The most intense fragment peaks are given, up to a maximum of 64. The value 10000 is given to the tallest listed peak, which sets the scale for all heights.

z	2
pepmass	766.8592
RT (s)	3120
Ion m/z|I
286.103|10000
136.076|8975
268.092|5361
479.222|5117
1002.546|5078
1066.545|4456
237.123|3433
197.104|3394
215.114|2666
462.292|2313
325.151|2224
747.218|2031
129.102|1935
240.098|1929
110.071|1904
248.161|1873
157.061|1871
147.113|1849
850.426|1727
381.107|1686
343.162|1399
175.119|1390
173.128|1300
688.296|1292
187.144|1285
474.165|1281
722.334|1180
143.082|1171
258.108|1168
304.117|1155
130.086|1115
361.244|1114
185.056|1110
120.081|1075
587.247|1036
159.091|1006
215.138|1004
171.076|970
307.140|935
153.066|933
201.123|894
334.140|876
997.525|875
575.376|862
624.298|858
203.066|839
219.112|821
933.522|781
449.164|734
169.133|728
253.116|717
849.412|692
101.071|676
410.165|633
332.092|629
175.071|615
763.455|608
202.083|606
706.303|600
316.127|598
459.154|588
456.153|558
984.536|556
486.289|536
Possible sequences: not identified

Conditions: Sample species: Drosophila melanogaster. Digest: trypsin. Tandem mass spectra were obtained on Q Exactive by means of HCD fragmentation.